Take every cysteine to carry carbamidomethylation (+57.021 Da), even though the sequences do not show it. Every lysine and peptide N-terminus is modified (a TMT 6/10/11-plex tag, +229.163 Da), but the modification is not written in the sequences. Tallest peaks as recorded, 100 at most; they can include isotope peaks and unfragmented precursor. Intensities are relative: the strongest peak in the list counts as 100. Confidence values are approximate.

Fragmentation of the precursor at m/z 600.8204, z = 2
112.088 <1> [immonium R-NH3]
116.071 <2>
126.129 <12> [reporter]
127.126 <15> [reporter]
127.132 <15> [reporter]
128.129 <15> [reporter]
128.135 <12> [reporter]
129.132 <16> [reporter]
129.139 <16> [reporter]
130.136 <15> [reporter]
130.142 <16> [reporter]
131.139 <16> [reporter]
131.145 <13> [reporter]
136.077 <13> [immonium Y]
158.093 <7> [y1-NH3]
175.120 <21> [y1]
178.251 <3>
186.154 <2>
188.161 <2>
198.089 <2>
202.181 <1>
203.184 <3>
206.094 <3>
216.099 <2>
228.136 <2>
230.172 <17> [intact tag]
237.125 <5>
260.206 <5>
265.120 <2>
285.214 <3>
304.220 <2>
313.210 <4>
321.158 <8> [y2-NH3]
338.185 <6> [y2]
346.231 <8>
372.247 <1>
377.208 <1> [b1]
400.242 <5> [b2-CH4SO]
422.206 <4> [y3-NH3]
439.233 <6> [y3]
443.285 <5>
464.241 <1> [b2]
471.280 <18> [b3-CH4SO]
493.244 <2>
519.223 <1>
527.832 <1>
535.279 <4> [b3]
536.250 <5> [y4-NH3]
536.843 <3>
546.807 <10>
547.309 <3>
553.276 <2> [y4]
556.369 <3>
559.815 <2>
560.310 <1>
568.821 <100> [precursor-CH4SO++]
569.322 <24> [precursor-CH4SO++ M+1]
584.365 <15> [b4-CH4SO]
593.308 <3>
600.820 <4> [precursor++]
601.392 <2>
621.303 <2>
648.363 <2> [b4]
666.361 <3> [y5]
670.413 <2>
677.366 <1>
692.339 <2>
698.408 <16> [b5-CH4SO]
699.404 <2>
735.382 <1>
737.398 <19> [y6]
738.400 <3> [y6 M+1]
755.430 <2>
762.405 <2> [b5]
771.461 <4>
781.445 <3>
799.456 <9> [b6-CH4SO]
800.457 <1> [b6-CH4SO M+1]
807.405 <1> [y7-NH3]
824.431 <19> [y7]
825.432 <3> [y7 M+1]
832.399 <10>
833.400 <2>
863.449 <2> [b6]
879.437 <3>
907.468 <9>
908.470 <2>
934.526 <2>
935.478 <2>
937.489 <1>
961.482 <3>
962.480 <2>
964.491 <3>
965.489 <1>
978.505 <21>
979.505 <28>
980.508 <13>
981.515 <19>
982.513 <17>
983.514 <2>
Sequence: M(+15.99)SAINTYR
How sure: 99%
PTMs: oxidation on M1
Chemical formula: C48[13C]4H86N13[15N]O16S
Monoisotopic mass: 1199.6171 Da
Error: +7.6 ppm
Explained intensity: 67%
Backbone bonds with an ion: 7 of 7
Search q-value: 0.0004
Species: Desulfitobacterium hafniense

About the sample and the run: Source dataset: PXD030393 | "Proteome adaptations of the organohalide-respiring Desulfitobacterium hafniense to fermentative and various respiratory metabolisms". The sample analysed here came from Desulfitobacterium hafniense DCB-2. Digestion protease: trypsin. The instrument in this experiment was Orbitrap Fusion Lumos; ions were fragmented by HCD.